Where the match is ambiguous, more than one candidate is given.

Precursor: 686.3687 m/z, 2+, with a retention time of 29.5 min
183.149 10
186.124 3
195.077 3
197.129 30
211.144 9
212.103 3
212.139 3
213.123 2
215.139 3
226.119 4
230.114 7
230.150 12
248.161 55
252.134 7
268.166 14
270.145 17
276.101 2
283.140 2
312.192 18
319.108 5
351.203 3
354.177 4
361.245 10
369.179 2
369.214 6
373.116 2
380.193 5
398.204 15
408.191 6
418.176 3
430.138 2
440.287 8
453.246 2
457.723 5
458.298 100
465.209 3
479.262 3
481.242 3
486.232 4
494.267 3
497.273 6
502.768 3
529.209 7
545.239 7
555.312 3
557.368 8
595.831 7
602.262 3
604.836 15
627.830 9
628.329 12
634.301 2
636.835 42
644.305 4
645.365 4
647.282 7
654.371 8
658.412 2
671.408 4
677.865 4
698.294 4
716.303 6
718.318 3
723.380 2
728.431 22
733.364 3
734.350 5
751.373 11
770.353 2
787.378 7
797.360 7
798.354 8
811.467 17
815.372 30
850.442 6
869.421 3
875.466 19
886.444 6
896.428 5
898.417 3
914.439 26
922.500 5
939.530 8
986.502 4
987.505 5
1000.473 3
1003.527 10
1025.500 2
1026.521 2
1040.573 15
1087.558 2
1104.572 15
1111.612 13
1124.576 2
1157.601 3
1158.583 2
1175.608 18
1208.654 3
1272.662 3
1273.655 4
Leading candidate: VPATQM[Oxidation]GNVPLTK [almost certain]
Molecular formula: C59H102N16O19S
Matched intensity: 82%
Neutral mass: 1370.723 Da
Peak assignments: {"internal PL-CO": 183.149, "b2": 197.129, "internal PL": 211.144, "internal TQ-H2O": 212.103, "internal LT": 215.139, "internal TQ": 230.114, "y2-H2O": 230.150, "y2": 248.161, "internal PAT-H2O": 252.134, "b3": 268.166, "internal PAT": 270.145, "internal QM[Oxidation]": 276.101, "internal PLT": 312.192, "internal M[Oxidation]GN": 319.108, "b4-H2O": 351.203, "y3": 361.245, "b4": 369.214, "internal PATQ": 398.204, "internal M[Oxidation]GNV": 418.176, "y4-H2O": 440.287, "y4": 458.298, "b5-H2O": 479.262, "b5": 497.273, "internal PATQM[Oxidation]": 545.239, "y5": 557.368, "internal PATQM[Oxidation]G": 602.262, "y12-CH4SO(2+)": 604.836, "y12-H2O(2+)": 627.830, "y12-H2O(2+) 13C": 628.329, "y12(2+)": 636.835, "b6": 644.305, "prec-CH4SO(2+)": 654.371, "y6": 671.408, "y7": 728.431, "b8-CH4SO": 751.373, "a8": 787.378, "b8-H2O": 797.360, "y8-CH4SO": 811.467, "b8": 815.372, "b9-CH4SO": 850.442, "y8": 875.466, "a9": 886.444, "b9-H2O": 896.428, "b9": 914.439, "y9-CH4SO": 939.530, "y9-NH3": 986.502, "y9-NH3 13C": 987.505, "y9": 1003.527, "y10-CH4SO": 1040.573, "y10": 1104.572, "y11-CH4SO": 1111.612, "b11": 1124.576, "y11-H2O": 1157.601, "y11-NH3": 1158.583, "y11": 1175.608, "y12": 1272.662, "y12 13C": 1273.655}

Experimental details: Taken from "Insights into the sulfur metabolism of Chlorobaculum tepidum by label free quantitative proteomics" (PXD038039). This sample is of Chlorobaculum tepidum TLS origin. Sample details: material: extracellular sulfur globules; time: 40 hours post incubation. Digested with trypsin. Precursor fragmentation: HCD.